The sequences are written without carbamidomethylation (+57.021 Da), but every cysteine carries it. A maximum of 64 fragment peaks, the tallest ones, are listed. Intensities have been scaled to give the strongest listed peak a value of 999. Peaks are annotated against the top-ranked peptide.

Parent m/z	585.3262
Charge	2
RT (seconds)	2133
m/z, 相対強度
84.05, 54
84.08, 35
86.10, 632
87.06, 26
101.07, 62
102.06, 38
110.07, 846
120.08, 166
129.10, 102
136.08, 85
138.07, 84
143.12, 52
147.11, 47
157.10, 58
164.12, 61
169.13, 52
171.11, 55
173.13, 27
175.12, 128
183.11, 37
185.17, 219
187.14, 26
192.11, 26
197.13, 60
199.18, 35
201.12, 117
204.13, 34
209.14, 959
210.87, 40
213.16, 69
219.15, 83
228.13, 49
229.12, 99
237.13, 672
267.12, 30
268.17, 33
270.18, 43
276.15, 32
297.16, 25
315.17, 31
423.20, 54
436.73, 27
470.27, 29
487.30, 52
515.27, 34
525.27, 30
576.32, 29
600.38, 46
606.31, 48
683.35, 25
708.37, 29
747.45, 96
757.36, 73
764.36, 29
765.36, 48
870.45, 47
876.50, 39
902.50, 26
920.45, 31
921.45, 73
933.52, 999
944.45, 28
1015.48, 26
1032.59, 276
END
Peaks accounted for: 84.05 -> immonium E-H2O | 86.10 -> immonium L/I | 101.07 -> immonium Q | 102.06 -> immonium E | 110.07 -> immonium H | 120.08 -> immonium F | 129.10 -> int VG-CO | 157.10 -> int VG | 175.12 -> y1 | 209.14 -> a2 | 237.13 -> b2 | 276.15 -> b3-H2O | 423.20 -> b4 | 470.27 -> y4-NH3 | 487.30 -> y4 | 576.32 -> parent-H2O²⁺ | 600.38 -> y5 | 683.35 -> b6 | 747.45 -> y6 | 876.50 -> y7 | 933.52 -> y8 | 1032.59 -> y9
Best candidate: HVGEFIAQLR [99%]
Mods: none
Calculated mass: 1168.6353 Da
Precursor error: +2.2 ppm
Explained intensity: 72%
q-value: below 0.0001
Order taken from the database: A7-L9

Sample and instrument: The analysed material came from Cupriavidus necator H16. Bead-beating lysis in urea/TEAB, DTT reduction, chloroacetamide alkylation, Lys-C and trypsin digestion, SPE cleanup; nanoLC C18 (50 cm) 90 min gradient on Q Exactive HF, data-dependent top-8 acquisition, label-free. The sample: strain: H16 (DSM 428); genome: GCA_000009285.2; material: whole cells; setting: chemostat steady state; medium: minimal medium, ammonium limitation (fructose carbon source); dilution rate: 0.25 per hour. Digestion: trypsin. Instrument = Q Exactive HF; fragmentation = HCD.